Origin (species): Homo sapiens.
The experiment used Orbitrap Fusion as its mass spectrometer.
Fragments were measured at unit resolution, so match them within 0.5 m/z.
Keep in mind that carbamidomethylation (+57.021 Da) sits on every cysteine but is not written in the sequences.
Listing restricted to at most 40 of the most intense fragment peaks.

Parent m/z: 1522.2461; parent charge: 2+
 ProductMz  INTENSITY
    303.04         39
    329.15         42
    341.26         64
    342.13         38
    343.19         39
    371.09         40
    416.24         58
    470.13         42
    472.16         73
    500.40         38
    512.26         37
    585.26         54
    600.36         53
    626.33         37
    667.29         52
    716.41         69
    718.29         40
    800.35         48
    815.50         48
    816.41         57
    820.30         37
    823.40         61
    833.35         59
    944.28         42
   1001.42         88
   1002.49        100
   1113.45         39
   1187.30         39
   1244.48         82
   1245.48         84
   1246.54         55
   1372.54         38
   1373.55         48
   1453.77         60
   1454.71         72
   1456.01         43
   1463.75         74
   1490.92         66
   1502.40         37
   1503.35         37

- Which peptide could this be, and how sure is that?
  STNLLAAETASLEEQLQGWGEVMLMADK(+8.01) 99%

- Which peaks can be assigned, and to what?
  {"303.04": "b3+", "341.26": "y3+", "416.24": "b4+", "472.16": "y4+", "512.26": "b5-NH3+", "585.26": "y5+", "600.36": "b6+", "716.41": "y6+", "800.35": "b8+", "815.50": "y7+", "944.28": "y8+", "1001.42": "y9+", "1187.30": "y21++ or y10+", "1244.48": "y11+", "1372.54": "y12+"}